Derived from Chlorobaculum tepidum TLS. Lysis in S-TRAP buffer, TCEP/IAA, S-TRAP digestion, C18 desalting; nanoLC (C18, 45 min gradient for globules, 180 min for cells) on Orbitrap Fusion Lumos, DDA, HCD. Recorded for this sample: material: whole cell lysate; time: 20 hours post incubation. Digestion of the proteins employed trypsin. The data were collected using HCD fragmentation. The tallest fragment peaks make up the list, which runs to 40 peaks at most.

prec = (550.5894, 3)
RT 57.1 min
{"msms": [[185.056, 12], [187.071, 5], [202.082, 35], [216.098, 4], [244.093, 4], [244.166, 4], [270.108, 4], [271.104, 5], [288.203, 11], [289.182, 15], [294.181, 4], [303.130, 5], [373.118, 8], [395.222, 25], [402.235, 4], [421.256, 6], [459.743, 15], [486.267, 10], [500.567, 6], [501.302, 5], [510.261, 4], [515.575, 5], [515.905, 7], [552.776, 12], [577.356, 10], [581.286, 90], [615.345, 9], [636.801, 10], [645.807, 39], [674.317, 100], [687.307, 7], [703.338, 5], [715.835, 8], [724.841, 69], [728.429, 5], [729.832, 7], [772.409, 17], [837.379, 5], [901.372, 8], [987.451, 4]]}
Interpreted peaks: y3 (421.256) | y4 (577.356) | y4++ (289.182) | y6++ (395.222) | y7++ (459.743) | y9++ (552.776) | y10++ (581.286) | y11++ (645.807) | y12++ (674.317) | y13++ (724.841) | b2 (202.082) | b3 (303.130) | y6-NH3 (772.409) | y11-H2O++ (636.801) | y13-H2O++ (715.835) | b2-NH3 (185.056) | int(GE) (187.071) | int(NT) (216.098) | int(GEG) (244.093)
Likeliest peptide: SNTGEGGEEPDRFVR
P(correct): 0.99
Mods: none
Calculated monoisotopic mass: 1648.7441 Da
Mass error: +1.4 ppm
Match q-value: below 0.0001
Neutral mass: 1648.746 Da
Order not fixed by the main ion series: S1-N2, G7-E8, P10-D11, F13-R15